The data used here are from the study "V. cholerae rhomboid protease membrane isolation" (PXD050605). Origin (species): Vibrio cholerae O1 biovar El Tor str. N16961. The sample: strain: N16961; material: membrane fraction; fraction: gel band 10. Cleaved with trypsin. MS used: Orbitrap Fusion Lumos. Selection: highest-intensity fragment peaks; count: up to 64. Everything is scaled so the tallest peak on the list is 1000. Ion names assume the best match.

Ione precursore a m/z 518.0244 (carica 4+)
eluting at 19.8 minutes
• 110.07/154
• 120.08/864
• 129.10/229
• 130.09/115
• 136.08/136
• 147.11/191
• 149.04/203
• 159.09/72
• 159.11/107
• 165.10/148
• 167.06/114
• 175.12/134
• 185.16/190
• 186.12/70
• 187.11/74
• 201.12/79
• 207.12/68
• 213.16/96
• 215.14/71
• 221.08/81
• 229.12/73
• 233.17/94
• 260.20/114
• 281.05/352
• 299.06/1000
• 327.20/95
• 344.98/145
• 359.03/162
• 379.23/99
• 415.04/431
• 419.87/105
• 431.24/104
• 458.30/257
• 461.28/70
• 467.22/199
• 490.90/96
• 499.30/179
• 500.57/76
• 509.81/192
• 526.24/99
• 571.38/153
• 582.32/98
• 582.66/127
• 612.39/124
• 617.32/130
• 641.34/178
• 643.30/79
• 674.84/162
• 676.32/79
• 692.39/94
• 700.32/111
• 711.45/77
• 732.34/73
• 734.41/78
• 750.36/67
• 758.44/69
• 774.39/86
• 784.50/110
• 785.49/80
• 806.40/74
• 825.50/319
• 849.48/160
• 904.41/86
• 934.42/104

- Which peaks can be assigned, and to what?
  y1 = 147.11, y2 = 260.20, y4 = 458.30, y5 = 571.38, y7 = 784.50, y8^2 = 461.28, y9^2 = 509.81, y12^2 = 692.39, y16^3 = 641.34, b8^2 = 526.24, b10^2 = 643.30, b11^2 = 700.32, b11^3 = 467.22, b13^2 = 806.40, y1-H2O = 129.10, y1-NH3 = 130.09, NVL internal = 327.20, H immonium = 110.07, F immonium = 120.08

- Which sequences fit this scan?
  FC(cam)QHLHVEPHNVLPTLK
Reliability: 99%
Probably mixed in: ASFREDLDWQQR (3+), giving y1 = 175.12, y3 = 431.24, y4 = 617.32, y5 = 732.34, b8 = 934.42